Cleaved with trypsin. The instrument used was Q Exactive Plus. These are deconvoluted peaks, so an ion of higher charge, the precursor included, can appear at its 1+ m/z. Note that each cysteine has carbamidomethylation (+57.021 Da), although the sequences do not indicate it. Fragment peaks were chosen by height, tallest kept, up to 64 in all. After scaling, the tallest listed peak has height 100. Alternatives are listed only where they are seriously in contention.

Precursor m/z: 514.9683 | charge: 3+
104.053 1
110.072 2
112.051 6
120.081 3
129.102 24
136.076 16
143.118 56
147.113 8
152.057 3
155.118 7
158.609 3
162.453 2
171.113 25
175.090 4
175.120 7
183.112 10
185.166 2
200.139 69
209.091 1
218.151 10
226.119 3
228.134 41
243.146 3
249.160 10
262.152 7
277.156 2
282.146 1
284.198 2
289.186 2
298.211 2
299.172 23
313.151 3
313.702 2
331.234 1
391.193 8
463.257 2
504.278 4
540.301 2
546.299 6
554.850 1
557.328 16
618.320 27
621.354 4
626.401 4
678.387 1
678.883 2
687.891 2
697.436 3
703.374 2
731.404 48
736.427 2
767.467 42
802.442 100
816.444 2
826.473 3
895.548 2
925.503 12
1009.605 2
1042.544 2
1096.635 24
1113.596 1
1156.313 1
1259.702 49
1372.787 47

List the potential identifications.
AVIYSNKPLPELAK
Est. probability: 99%

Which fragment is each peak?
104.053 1 ?
110.072 2 ?
112.051 6 ?
120.081 3 ?
129.102 24 y1-H2O
136.076 16 Imm-Y
143.118 56 a2
147.113 8 y1
152.057 3 ?
155.118 7 ?
158.609 3 ?
162.453 2 ?
171.113 25 b2
175.090 4 ?
175.120 7 ?
183.112 10 ?
185.166 2 ?
200.139 69 y2-H2O
209.091 1 ?
218.151 10 y2
226.119 3 ?
228.134 41 ?
243.146 3 ?
249.160 10 ?
262.152 7 ?
277.156 2 ?
282.146 1 ?
284.198 2 b3
289.186 2 ?
298.211 2 ?
299.172 23 ?
313.151 3 ?
313.702 2 ?
331.234 1 y3
391.193 8 ?
463.257 2 int. VIYS
504.278 4 ?
540.301 2 y5-NH3
546.299 6 ?
554.850 1 ?
557.328 16 y5
618.320 27 ?
621.354 4 y11-H2O++
626.401 4 ?
678.387 1 y12-NH3++
678.883 2 y12-NH3++ isotope
687.891 2 ?
697.436 3 ?
703.374 2 ?
731.404 48 ?
736.427 2 y13++
767.467 42 y7
802.442 100 ?
816.444 2 ?
826.473 3 ?
895.548 2 ?
925.503 12 ?
1009.605 2 y9
1042.544 2 ?
1096.635 24 y10
1113.596 1 ?
1156.313 1 ?
1259.702 49 y11
1372.787 47 y12

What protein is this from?
Protease 3 (ptrA, Q8X6M8), residues 233 to 246.

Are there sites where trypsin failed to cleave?
Zero missed sites.

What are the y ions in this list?
y1, y2, y3, y5, y7, y9, y10, y11, y12 and y13.

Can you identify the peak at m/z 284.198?
m/z 284.198 is labelled b3, which refers to the first 3 residues (AVI), charge 1+.